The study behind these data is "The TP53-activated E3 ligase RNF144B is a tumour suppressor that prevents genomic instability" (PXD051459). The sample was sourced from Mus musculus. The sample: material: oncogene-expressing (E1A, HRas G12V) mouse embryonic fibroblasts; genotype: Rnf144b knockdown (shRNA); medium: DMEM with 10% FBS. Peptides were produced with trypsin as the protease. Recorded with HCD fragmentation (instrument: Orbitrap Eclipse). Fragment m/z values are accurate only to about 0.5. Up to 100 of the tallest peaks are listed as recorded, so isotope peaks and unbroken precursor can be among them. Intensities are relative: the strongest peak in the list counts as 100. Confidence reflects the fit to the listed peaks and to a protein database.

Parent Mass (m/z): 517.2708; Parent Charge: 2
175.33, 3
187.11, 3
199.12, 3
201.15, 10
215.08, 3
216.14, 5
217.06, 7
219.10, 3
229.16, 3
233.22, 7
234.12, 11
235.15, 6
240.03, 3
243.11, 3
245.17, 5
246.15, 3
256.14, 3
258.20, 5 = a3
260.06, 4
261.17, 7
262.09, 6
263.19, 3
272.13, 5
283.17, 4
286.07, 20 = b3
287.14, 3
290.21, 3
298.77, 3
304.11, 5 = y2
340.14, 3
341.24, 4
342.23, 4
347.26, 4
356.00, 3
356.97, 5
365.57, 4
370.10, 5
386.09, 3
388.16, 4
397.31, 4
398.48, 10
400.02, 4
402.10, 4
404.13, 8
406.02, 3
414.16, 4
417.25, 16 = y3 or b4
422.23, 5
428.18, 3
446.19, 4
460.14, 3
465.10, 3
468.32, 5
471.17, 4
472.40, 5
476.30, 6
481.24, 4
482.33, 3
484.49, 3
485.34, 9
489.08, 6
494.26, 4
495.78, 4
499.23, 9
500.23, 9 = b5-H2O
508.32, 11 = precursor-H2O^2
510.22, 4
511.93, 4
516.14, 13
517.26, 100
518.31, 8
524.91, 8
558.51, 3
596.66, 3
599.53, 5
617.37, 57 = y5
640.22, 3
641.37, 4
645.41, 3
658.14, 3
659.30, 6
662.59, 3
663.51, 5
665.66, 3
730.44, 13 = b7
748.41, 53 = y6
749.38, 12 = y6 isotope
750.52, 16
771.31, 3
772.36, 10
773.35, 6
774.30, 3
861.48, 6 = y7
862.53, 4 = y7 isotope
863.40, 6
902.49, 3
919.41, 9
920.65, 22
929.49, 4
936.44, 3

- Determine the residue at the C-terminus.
  Arginine (R)

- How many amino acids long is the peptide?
  9 amino acid residues.

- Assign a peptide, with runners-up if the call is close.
  GDIMTVLER 99%

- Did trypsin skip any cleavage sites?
  No.

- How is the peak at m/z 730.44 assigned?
  It is b7 at m/z 730.44: the first 7 residues (GDIMTVL), charge 1+.

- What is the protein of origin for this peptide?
  Breast cancer anti-estrogen resistance protein 1 (Bcar1, Q61140), residues 27 to 35.